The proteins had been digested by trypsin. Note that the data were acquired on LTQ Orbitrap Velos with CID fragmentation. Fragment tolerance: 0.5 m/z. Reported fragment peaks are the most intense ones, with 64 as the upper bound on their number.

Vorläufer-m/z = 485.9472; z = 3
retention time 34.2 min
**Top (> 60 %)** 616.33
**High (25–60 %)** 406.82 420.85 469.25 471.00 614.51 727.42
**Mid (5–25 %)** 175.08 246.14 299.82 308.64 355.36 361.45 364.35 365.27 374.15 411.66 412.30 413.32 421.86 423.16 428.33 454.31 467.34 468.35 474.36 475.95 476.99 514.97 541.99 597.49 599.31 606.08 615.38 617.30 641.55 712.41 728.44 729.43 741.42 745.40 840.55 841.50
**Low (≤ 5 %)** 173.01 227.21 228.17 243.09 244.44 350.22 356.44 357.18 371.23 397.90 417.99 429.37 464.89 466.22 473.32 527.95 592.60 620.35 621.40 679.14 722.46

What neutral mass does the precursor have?
1454.820 Da, the result of (m/z minus 1.00728) times 3.

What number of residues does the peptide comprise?
Peptide length = 13 residues.

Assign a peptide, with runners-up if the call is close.
* VKTVGELIQNQAR - 0.99

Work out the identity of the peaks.
175.08 = y1 | 246.14 = y2 | 374.15 = y3 | 616.33 = y5 | 308.64 = y5²⁺ | 365.27 = y6²⁺ | 514.97 = y9²⁺ | 679.14 = y12²⁺ | 428.33 = b4 | 727.42 = b7 | 364.35 = b7²⁺ | 840.55 = b8 | 420.85 = b8²⁺ | 541.99 = b10²⁺ | 641.55 = b12²⁺ | 599.31 = y5-NH3 | 712.41 = y6-NH3 | 467.34 = b5-H2O | 468.35 = b5-NH3 | 475.95 = b9-H2O²⁺ | 606.08 = b11²⁺ or y11-H2O²⁺ | 617.30 = y5 13C | 728.44 = b7 13C | 841.50 = b8 13C

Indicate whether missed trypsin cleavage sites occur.
Missed cleavages: 1; C-terminal to K2.